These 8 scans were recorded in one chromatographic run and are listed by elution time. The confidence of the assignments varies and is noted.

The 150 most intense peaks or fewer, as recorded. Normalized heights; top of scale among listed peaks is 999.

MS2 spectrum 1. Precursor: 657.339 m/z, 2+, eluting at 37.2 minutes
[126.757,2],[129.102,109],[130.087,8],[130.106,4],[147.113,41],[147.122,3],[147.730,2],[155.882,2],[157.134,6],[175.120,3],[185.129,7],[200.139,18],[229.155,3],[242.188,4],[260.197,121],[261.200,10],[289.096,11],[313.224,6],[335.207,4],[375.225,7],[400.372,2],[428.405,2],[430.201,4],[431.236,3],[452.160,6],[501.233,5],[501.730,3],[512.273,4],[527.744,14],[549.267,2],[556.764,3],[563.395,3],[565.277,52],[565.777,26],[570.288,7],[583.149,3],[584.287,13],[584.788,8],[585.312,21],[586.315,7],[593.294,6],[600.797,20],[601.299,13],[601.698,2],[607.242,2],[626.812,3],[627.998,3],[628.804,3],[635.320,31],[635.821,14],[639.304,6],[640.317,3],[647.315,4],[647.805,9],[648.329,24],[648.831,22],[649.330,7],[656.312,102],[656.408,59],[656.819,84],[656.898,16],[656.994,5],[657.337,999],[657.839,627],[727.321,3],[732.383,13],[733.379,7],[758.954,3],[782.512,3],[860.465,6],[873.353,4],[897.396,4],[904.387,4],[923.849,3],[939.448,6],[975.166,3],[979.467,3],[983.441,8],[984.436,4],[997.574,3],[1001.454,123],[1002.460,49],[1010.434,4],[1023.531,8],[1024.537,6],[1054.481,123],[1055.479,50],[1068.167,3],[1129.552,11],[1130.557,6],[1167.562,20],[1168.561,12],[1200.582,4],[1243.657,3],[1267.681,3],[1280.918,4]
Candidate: LAKPTNYEDIK and a sodium ion in place of a proton (+21.982 Da), position not fixed by the fragments
Confidence: good
Fragment ions: 129.102 is y1-H2O, 130.087 is y1-NH3, 130.106 is y1-H2O 13C, 147.113 is y1, 157.134 is a2, 185.129 is b2, 200.139 is AK internal, 242.188 is y2-H2O, 260.197 is y2, 261.200 is y2 13C, 313.224 is b3, 375.225 is y3, 501.233 is y8^2, 501.730 is y8^2 13C, 527.744 is b9^2, 556.764 is y9-NH3^2, 565.277 is y9^2, 565.777 is y9^2 13C, 584.287 is b10^2, 584.788 is b10^2 13C, 600.797 is y10^2, 601.299 is y10^2 13C, 648.329 is precursor-H2O^2, 648.831 is precursor-H2O^2 13C, 649.330 is precursor-H2O^2 13C2, 657.337 is precursor^2, 657.839 is precursor^2 13C, 904.387 is y7, 939.448 is b8, 983.441 is y8-H2O, 984.436 is y8-H2O 13C, 1001.454 is y8, 1002.460 is y8 13C, 1054.481 is b9, 1055.479 is b9 13C, 1129.552 is y9, 1130.557 is y9 13C, 1167.562 is b10, 1168.561 is b10 13C, 1200.582 is y10

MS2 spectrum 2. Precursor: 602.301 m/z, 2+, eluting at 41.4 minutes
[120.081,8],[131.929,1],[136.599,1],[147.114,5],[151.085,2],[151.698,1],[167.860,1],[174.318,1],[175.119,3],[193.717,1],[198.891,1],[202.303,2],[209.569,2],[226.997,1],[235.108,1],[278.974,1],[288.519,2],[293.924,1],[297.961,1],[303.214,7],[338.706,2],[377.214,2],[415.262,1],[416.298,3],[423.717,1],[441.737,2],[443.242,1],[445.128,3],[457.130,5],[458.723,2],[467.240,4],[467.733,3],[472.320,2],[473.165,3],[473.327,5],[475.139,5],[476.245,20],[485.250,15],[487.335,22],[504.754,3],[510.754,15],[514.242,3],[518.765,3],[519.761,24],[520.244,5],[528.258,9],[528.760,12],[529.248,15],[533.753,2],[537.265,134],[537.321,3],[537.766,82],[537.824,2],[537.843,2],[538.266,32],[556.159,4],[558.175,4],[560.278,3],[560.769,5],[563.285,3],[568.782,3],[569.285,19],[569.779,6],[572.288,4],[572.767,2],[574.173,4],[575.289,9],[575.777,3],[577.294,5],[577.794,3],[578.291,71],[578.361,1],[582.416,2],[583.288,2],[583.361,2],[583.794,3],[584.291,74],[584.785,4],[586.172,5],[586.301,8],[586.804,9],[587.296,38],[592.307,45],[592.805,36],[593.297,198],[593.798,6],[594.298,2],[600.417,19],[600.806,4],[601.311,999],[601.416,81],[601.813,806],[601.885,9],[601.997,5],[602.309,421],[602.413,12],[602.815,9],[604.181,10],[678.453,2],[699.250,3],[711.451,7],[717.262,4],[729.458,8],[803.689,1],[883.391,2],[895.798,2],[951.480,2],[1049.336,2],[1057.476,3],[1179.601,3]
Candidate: FSSEELALRK with an aluminium ion in place of three protons (+23.958 Da); the site is not settled
Confidence: good
Fragment ions: 120.081 is F immonium, 147.114 is y1, 235.108 is b2, 303.214 is y2, 416.298 is y3, 441.737 is y7^2, 457.130 is b4-H2O, 475.139 is b4, 476.245 is y8-H2O^2, 485.250 is y8^2, 487.335 is y4, 519.761 is y9-H2O^2, 520.244 is b9-H2O^2, 528.760 is y9^2, 529.248 is b9^2, 586.172 is b5-H2O, 593.297 is precursor-H2O^2, 593.798 is precursor-H2O^2 13C, 594.298 is precursor-H2O^2 13C2, 600.417 is y5, 604.181 is b5, 699.250 is b6-H2O, 711.451 is y6-H2O, 717.262 is b6, 729.458 is y6, 883.391 is b8-H2O, 951.480 is y8-H2O, 1057.476 is b9

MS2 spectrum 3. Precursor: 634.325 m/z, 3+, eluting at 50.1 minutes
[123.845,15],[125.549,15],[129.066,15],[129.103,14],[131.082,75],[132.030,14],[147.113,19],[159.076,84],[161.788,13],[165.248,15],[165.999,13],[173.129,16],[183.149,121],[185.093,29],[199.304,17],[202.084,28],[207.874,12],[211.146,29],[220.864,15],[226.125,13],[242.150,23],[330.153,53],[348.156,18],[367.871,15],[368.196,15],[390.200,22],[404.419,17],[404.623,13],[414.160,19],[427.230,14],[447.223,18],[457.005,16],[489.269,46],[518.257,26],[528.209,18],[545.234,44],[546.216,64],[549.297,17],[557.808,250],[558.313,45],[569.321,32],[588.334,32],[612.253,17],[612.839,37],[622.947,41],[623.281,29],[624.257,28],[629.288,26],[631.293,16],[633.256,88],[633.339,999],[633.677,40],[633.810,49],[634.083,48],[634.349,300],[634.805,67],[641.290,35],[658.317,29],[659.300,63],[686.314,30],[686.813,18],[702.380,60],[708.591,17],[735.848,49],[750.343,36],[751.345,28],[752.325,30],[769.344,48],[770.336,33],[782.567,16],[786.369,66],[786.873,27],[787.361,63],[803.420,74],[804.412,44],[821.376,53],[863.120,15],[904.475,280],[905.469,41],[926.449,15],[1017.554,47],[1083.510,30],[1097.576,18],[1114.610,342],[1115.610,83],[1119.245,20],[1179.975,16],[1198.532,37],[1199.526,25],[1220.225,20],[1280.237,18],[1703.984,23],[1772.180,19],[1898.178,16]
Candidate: SAN[Deamidated]SANLQPITTNVVNEK
Confidence: good
Could also be: SANSAN[Deamidated]LQPITTNVVNEK [speculative]
The fragments leave the site open.
Fragment ions under the best match: 129.103 is y1-H2O, 131.082 is a2, 147.113 is y1, 159.076 is b2, 183.149 is PI-CO internal, 211.146 is PI internal, 242.150 is LQ internal, 390.200 is y3, 414.160 is b5-H2O, 427.230 is ANLQ internal, 489.269 is y4, 528.209 is b6-H2O, 546.216 is b6, 549.297 is y10-NH3^2, 557.808 is y10^2, 558.313 is y10^2 13C, 588.334 is y5, 612.839 is y11-H2O^2, 641.290 is b7-H2O, 659.300 is b7, 702.380 is y6, 769.344 is b8-H2O, 770.336 is b8-NH3, 787.361 is b8, 803.420 is y7, 904.475 is y8, 1017.554 is y9, 1097.576 is y10-NH3, 1114.610 is y10, 1115.610 is y10 13C

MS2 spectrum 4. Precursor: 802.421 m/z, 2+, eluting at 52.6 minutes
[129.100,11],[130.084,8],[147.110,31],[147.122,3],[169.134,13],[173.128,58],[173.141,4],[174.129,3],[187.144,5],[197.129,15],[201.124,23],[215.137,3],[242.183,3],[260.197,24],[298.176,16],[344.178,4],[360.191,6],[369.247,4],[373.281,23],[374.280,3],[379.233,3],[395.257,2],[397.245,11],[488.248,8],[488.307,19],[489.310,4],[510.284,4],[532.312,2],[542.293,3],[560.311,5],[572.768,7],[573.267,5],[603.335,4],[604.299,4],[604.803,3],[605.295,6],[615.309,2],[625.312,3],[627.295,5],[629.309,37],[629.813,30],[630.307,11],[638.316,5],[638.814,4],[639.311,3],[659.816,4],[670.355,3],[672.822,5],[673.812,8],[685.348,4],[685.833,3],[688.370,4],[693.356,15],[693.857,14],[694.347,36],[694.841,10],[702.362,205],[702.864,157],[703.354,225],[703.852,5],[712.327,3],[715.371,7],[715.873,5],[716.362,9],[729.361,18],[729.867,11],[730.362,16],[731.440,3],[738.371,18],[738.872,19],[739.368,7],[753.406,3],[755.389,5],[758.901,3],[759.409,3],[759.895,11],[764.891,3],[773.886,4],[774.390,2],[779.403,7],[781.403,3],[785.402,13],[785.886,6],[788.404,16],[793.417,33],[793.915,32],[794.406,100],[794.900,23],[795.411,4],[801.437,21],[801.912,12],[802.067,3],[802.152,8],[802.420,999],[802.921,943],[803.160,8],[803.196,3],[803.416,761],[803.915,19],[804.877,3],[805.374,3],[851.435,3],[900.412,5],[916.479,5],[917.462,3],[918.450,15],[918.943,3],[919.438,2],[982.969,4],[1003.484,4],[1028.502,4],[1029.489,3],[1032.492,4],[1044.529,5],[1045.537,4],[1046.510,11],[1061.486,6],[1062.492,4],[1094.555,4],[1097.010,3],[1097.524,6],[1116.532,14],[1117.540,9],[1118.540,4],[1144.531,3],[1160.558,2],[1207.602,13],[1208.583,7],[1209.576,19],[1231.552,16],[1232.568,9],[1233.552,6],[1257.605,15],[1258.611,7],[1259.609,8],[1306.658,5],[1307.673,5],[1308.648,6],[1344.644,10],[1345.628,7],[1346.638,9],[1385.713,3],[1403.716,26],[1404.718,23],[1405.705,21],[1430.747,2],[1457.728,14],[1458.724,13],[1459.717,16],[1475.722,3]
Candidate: SLPVYQYKDDLLK with a sodium ion in place of a proton (+21.982 Da); the site is not settled
Confidence: good
Fragment ions: 130.084 is y1-NH3, 147.110 is y1, 169.134 is PV-CO internal, 173.128 is a2, 197.129 is PV internal, 201.124 is b2, 260.197 is y2, 298.176 is b3, 360.191 is PVY internal, 369.247 is a4, 373.281 is y3, 374.280 is y3 13C, 379.233 is b4-H2O, 397.245 is b4, 488.248 is PVYQ internal, 488.307 is y4, 489.310 is y4 13C, 532.312 is a5, 542.293 is b5-H2O, 560.311 is b5, 604.299 is y9^2, 604.803 is y9^2 13C, 625.312 is y5, 670.355 is b6-H2O, 672.822 is b11^2, 688.370 is b6, 693.356 is y11-H2O^2, 693.857 is y11-H2O^2 13C, 702.362 is y11^2, 702.864 is y11^2 13C, 729.361 is b12^2, 729.867 is b12^2 13C, 730.362 is b12^2 13C2, 753.406 is y6, 758.901 is y12^2, 759.409 is y12^2 13C, 779.403 is PVYQYK internal, 793.417 is precursor-H2O^2, 793.915 is precursor-H2O^2 13C, 802.420 is precursor^2, 802.921 is precursor^2 13C, 803.416 is precursor^2 13C2, 803.915 is precursor^2 13C3, 851.435 is b7, 916.479 is y7, 1044.529 is y8, 1045.537 is y8 13C, 1116.532 is b9, 1117.540 is b9 13C, 1118.540 is b9 13C2, 1207.602 is y9, 1231.552 is b10, 1306.658 is y10, 1344.644 is b11, 1385.713 is y11-H2O, 1403.716 is y11, 1404.718 is y11 13C, 1457.728 is b12, 1458.724 is b12 13C, 1459.717 is b12 13C2

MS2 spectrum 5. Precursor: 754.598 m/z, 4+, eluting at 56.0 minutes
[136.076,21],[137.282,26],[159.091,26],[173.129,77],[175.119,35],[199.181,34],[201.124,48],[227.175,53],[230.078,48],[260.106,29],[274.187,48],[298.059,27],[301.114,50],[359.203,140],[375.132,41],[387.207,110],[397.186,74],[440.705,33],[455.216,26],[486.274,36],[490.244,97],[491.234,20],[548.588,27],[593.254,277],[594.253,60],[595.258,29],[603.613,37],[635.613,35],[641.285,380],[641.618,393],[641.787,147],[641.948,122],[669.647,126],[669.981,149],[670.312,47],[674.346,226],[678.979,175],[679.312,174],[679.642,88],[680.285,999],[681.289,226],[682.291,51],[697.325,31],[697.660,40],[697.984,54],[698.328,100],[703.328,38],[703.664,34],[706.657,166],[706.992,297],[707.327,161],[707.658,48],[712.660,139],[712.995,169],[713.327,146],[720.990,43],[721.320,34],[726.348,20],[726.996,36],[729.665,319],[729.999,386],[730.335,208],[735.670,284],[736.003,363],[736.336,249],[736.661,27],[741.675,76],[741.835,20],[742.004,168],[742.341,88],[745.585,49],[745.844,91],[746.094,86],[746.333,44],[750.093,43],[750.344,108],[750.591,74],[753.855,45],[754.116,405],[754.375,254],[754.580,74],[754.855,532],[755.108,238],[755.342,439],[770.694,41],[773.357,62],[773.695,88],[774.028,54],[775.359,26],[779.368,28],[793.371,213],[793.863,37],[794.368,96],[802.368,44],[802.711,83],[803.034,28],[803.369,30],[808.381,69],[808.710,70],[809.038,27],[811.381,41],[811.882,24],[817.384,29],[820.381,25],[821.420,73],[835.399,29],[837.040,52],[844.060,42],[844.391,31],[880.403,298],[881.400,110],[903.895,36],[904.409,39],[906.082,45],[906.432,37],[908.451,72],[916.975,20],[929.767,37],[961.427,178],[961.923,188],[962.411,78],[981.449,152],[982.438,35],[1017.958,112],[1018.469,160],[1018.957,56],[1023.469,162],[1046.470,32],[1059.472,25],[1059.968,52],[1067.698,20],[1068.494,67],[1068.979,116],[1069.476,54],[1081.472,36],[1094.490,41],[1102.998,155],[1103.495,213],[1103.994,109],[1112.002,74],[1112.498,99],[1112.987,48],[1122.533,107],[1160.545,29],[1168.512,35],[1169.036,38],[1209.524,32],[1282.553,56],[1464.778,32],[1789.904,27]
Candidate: DNAWHEMARPQIHGYDLTSISCMPSR
Confidence: firm
Fragment ions: 136.076 is Y immonium, 159.091 is W immonium, 173.129 is SI-CO internal, 175.119 is y1, 201.124 is SI internal, 230.078 is b2, 301.114 is b3, 359.203 is y3, 397.186 is y7^2, 440.705 is y8^2, 490.244 is y4, 491.234 is y9^2, 548.588 is b14^3, 593.254 is y5, 594.253 is y5 13C, 595.258 is y5 13C2, 641.285 is b16^3, 641.618 is b16^3 13C, 641.948 is b16^3 13C2, 678.979 is b17^3, 679.312 is b17^3 13C, 679.642 is b17^3 13C2, 680.285 is y6, 681.289 is y6 13C, 682.291 is y6 13C2, 697.325 is y24^4, 712.660 is b18^3, 712.995 is b18^3 13C, 713.327 is b18^3 13C2, 741.675 is b19^3, 742.004 is b19^3 13C, 742.341 is b19^3 13C2, 750.093 is precursor-H2O^4, 750.344 is precursor-NH3^4, 750.591 is precursor-NH3^4 13C, 775.359 is y7-H2O, 779.368 is b20^3, 793.371 is y7, 793.863 is b13^2, 794.368 is y7 13C, 808.381 is b21^3, 808.710 is b21^3 13C, 809.038 is b21^3 13C2, 880.403 is y8, 881.400 is y8 13C, 961.427 is b16^2, 961.923 is b16^2 13C, 981.449 is y9, 1017.958 is b17^2, 1018.469 is b17^2 13C, 1059.472 is b18-H2O^2, 1059.968 is b18-NH3^2, 1068.494 is b18^2, 1102.998 is b19-H2O^2, 1103.495 is b19-H2O^2 13C, 1103.994 is b19-H2O^2 13C2, 1112.002 is b19^2, 1112.498 is b19^2 13C

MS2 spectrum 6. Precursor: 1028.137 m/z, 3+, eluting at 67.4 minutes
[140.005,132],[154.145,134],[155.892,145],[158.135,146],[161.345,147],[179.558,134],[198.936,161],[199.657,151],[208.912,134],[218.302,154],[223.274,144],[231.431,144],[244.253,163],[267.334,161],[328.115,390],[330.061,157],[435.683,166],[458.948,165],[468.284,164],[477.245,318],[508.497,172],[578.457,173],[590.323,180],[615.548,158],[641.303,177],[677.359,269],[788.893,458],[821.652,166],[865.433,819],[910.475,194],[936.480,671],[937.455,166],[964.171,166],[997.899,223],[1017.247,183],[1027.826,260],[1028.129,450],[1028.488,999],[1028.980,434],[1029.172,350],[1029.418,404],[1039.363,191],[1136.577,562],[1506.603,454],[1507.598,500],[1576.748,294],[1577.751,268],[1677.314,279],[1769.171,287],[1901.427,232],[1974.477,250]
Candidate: PISWMEGTMEDQTPDDISLASTSLSTNR
Confidence: good
Fragment ions: 328.115 is PDD internal, 477.245 is y4, 590.323 is y5, 677.359 is y6, 788.893 is y15^2, 865.433 is y8, 936.480 is y9, 1028.129 is precursor^3, 1136.577 is y11, 1506.603 is b13, 1507.598 is b13 13C, 1576.748 is y15, 1577.751 is y15 13C

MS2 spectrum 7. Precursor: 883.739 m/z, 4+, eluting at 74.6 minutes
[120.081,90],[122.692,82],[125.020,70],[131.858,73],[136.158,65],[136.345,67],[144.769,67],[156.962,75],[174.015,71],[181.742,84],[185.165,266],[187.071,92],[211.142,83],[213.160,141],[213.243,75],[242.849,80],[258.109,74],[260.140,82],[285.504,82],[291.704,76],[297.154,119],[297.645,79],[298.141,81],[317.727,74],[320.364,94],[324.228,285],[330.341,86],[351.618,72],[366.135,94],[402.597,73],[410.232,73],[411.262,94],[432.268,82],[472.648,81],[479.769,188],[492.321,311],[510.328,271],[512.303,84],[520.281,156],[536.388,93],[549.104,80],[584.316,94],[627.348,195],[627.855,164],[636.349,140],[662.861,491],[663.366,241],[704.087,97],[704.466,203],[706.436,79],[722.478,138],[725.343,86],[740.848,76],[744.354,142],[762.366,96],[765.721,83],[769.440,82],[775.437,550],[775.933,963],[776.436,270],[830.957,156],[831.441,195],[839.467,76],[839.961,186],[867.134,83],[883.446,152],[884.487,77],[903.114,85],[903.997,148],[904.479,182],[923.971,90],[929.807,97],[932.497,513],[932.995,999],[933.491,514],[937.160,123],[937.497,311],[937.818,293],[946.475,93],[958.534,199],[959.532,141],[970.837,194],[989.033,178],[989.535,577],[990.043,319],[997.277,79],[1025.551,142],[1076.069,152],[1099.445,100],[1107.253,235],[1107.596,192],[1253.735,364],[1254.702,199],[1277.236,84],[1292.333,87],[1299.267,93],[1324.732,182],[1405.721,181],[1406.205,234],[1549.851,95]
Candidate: VIPILSVPVSTFETALGEQ[Deamidated]PQAPVVPNVKPFEK
Confidence: fair
Could also be: VIPILSVPVSTFETALGEQPQ[Deamidated]APVVPNVKPFEK [speculative]
The fragments leave the site open.
Fragment ions under the best match: 120.081 is F immonium, 185.165 is a2, 213.160 is b2, 297.154 is PQA internal, 324.228 is IPI internal, 411.262 is PILS internal, 479.769 is y8^2, 510.328 is PILSV internal, 520.281 is y4, 536.388 is b5, 704.466 is b7-H2O, 722.478 is b7, 775.437 is y14^2, 775.933 is y14^2 13C, 776.436 is y14^2 13C2, 830.957 is y15-H2O^2, 831.441 is y15-NH3^2, 839.961 is y15^2, 904.479 is y16^2, 923.971 is y17-H2O^2, 932.995 is y17^2, 933.491 is y17^2 13C, 937.497 is y26^3, 958.534 is y8, 959.532 is y8 13C, 989.535 is y18^2, 990.043 is y18^2 13C, 1107.253 is y31^3, 1107.596 is y31^3 13C, 1253.735 is b12, 1405.721 is y26^2, 1549.851 is y14

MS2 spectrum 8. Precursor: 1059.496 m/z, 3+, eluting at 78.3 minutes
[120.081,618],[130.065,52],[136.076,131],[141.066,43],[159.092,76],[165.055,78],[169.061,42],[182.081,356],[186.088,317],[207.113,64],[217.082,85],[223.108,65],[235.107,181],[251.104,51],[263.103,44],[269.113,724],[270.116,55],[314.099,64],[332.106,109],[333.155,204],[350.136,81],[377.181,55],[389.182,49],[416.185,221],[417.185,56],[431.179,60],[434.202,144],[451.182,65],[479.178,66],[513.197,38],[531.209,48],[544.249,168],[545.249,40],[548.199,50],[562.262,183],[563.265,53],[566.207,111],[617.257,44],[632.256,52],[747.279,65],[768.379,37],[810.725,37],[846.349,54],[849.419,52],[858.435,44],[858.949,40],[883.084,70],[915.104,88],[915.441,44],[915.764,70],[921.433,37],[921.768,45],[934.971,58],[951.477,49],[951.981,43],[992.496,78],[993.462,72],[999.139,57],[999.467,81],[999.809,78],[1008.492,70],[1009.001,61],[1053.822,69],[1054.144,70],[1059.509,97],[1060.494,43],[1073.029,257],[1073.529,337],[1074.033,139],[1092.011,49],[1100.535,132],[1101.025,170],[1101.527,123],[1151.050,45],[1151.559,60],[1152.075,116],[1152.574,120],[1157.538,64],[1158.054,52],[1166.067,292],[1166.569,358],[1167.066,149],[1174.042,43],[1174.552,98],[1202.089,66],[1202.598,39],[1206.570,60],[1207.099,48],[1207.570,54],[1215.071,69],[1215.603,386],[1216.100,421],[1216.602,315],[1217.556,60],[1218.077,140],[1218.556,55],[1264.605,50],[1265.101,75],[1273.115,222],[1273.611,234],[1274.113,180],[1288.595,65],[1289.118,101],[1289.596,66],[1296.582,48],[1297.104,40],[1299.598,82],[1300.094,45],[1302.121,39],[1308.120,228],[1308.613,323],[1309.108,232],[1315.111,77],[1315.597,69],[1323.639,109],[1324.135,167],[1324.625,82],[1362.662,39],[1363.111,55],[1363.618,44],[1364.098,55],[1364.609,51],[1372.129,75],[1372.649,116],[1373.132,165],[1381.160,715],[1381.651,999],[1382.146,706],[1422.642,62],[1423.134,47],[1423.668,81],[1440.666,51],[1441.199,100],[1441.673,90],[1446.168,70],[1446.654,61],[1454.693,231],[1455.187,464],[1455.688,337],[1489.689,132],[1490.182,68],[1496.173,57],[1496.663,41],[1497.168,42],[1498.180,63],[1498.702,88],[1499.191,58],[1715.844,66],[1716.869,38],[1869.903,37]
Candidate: ANFTQPGGDHLTLLHIWNEWVDTDFSY
Confidence: firm
Fragment ions: 120.081 is F immonium, 136.076 is Y immonium, 159.092 is W immonium, 169.061 is b2-NH3, 182.081 is y1, 186.088 is b2, 207.113 is FS-CO internal, 217.082 is DT internal, 235.107 is FS internal, 251.104 is y2-H2O, 263.103 is DF internal, 269.113 is y2, 270.116 is y2 13C, 314.099 is DTD-H2O internal, 332.106 is DTD internal, 333.155 is b3, 350.136 is DFS internal, 377.181 is FTQ internal, 416.185 is y3, 417.185 is y3 13C, 431.179 is VDTD internal, 434.202 is b4, 451.182 is TDFS internal, 479.178 is DTDF internal, 513.197 is y4-H2O, 531.209 is y4, 544.249 is b5-H2O, 545.249 is b5-H2O 13C, 562.262 is b5, 563.265 is b5 13C, 632.256 is y5, 747.279 is y6, 846.349 is y7, 858.435 is b16^2, 951.477 is b17^2, 951.981 is b17^2 13C, 1008.492 is b18^2, 1009.001 is b18^2 13C, 1053.822 is precursor-NH3^3, 1073.029 is b19^2, 1073.529 is b19^2 13C, 1074.033 is b19^2 13C2, 1157.538 is b20-NH3^2, 1166.067 is b20^2, 1166.569 is b20^2 13C, 1167.066 is b20^2 13C2, 1207.099 is b21-NH3^2, 1215.603 is b21^2, 1216.100 is b21^2 13C, 1216.602 is b21^2 13C2, 1264.605 is b22-NH3^2, 1265.101 is b22-NH3^2 13C, 1273.115 is b22^2, 1273.611 is b22^2 13C, 1274.113 is b22^2 13C2, 1299.598 is y22-NH3^2, 1300.094 is y22-NH3^2 13C, 1308.120 is y22^2, 1308.613 is y22^2 13C, 1309.108 is y22^2 13C2, 1315.111 is b23-NH3^2, 1323.639 is b23^2, 1324.135 is b23^2 13C, 1324.625 is b23^2 13C2, 1372.129 is y23^2, 1372.649 is b24-NH3^2, 1381.160 is b24^2, 1381.651 is b24^2 13C, 1382.146 is b24^2 13C2, 1446.168 is b25-NH3^2, 1454.693 is b25^2, 1455.187 is b25^2 13C, 1455.688 is b25^2 13C2, 1489.689 is b26-NH3^2, 1490.182 is b26-NH3^2 13C, 1498.180 is b26^2

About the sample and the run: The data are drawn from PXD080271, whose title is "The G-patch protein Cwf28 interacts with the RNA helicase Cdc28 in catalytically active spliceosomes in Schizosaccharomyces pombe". Sample species: Schizosaccharomyces pombe. Experimental condition: strain: h- cwf28-TAP::KanMX4; genotype: Cwf28 C-terminally TAP-tagged; material: tandem affinity purification eluate from cells; treatment: bait: Cwf28-TAP; medium: YE + 5S, 32 °C; extract: tandem affinity purification, tryptic digest. The proteins had been digested by trypsin. Note that the data were acquired on LTQ Orbitrap Elite with HCD fragmentation.